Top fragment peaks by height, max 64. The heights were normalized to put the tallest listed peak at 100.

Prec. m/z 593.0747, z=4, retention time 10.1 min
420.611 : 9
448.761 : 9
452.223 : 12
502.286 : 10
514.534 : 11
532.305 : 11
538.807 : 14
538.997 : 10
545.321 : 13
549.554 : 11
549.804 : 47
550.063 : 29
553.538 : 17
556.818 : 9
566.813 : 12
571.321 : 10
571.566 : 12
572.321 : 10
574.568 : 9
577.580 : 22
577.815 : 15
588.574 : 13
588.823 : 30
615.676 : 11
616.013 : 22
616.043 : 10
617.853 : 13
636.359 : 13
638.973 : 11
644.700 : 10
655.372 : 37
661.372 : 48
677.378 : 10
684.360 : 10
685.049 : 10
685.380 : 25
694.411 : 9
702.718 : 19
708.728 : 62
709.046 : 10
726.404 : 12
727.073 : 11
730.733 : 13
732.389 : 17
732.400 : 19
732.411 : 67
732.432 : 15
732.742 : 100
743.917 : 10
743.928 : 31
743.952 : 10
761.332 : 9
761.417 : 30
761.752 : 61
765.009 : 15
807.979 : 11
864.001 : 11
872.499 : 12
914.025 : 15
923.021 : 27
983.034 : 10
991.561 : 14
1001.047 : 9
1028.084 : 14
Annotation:
y20 4+: 549.554
precursor-H2O 4+: 588.574
precursor-NH3 4+: 588.823
y16 3+: 615.676
y16 3+ M+1: 616.013
y17 3+: 661.372
y18 3+: 685.049
y19 3+: 708.728
y20 3+: 732.411
y20 3+ M+1: 732.742
y13 2+: 743.928
y21 3+: 761.417
y21 3+ M+1: 761.752
y14 2+: 807.979
y15 2+: 872.499
y16-H2O 2+: 914.025
y16 2+: 923.021
y17-NH3 2+: 983.034
y17 2+: 991.561
Top candidate: SSAAAHTEKTQIRPAKSSRPVF (good, 90%)
Calculated monoisotopic mass: 2368.2611 Da; Share of listed intensity explained: 48%; Bonds covered: 9 of 21; From protein: Glutaryl-CoA dehydrogenase, mitochondrial (Gcdh, Q60759); Location: 27-48; Organism: Mus musculus; Order not shown by the fragments: T10-F22

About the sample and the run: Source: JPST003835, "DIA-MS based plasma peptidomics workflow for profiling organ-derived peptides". The sample was obtained from Mus musculus. Recorded for this sample: material: liver; extract: endogenous peptide extract. Undigested sample; no protease applied. Mass spectrometer used: timsTOF HT.